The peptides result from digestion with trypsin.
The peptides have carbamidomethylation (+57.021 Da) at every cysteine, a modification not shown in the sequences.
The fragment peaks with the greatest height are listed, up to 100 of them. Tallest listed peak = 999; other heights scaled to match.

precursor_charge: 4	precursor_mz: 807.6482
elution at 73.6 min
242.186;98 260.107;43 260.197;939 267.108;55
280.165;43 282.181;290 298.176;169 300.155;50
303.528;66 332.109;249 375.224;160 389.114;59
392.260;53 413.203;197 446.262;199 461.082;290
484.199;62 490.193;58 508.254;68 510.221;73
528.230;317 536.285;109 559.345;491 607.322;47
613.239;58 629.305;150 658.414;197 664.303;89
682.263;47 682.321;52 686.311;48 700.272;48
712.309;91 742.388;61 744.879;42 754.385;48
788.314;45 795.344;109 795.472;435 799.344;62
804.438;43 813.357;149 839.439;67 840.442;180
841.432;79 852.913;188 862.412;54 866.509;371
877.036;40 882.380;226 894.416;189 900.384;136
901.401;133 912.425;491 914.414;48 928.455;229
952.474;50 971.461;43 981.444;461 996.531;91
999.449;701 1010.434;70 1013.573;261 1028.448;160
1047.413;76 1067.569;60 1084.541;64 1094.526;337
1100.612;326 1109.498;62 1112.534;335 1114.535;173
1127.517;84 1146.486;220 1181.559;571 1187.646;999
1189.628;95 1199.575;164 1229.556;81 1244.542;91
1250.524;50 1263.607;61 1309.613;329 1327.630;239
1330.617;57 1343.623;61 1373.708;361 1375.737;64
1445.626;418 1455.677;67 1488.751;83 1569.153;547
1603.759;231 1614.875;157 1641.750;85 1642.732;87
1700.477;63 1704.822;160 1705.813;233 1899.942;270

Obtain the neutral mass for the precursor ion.
3226.564 Da, found by subtracting 1.00728 from the m/z and multiplying the difference by 4.

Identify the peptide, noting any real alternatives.
  VTVCSVHESLSQPVTDDWSSFAHVLADLK (0.99)

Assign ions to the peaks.
y2 (260.20); y3 (375.22); y4 (446.26); y5 (559.35); y6 (658.41); y7 (795.47); y8 (866.51); y9 (1013.57); y10 (1100.61); y11 (1187.65); y12 (1373.71); y13 (1488.75); y13(2+) (744.88); y14 (1603.76); y15 (1704.82); y15(2+) (852.91); b8 (912.43); b9 (999.45); b10 (1112.53); b11 (1199.58); b12 (1327.63); y2-H2O (242.19); y26-H2O(2+) (1455.68); b3-H2O (282.18); b8-H2O (894.42); b9-H2O (981.44); b10-H2O (1094.53); b12-H2O (1309.61); a9 (971.46); a10 (1084.54); internal-VC (260.11); internal-HE (267.11); internal-PVT-H2O (280.17); internal-PVT (298.18); internal-LAD (300.16); internal-TDD (332.11); internal-PVTD (413.20); internal-CSVH (484.20); internal-PVTDD (528.23); y15 M+1 (1705.81)

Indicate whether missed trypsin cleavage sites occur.
No.

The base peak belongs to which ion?
mz=1187.646; ion=y11; description=the last 11 residues (SSFAHVLADLK), charge 1+